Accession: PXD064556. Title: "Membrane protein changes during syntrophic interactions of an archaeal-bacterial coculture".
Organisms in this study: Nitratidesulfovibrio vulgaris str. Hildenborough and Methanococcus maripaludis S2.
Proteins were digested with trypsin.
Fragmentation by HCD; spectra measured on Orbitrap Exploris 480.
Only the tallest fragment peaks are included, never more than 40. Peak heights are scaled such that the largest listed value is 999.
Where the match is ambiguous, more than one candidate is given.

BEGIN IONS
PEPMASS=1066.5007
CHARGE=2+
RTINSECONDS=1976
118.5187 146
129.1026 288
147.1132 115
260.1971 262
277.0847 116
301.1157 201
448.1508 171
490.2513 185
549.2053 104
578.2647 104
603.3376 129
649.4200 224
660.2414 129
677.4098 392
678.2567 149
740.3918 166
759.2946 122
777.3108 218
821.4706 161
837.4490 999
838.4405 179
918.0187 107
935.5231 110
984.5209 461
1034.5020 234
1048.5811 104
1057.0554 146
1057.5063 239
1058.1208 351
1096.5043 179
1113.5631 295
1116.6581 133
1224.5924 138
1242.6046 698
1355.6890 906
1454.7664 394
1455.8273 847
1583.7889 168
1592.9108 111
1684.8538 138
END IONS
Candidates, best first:
  GNEM(+15.99)TEVIEEFPHLDDIK [confident]
Modified residues: oxidation on M4 | Mass error: +4.2 ppm | Share of listed intensity explained: 63% | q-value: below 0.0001 | From protein: A-type ATP synthase subunit A (atpA, Q6LYE7) | Protein's organism: Methanococcus maripaludis | Observed mass: 2130.987 Da | Order not fixed by the main ion series: G1-E3
Peak assignments: y1 = 147.1132; y2 = 260.1971; y4 = 490.2513; y5 = 603.3376; y6 = 740.3918; y7 = 837.4490; y8 = 984.5209; y9 = 1113.5631; y10 = 1242.6046; y11 = 1355.6890; y12 = 1454.7664; y13 = 1583.7889; y14 = 1684.8538; b3 = 301.1157; b4 = 448.1508; b5 = 549.2053; b7 = 777.3108; y1-18 = 129.1026; y10-18 = 1224.5924; b7-18 = 759.2946; parent-64^2 = 1034.5020; int EM(+15.99) = 277.0847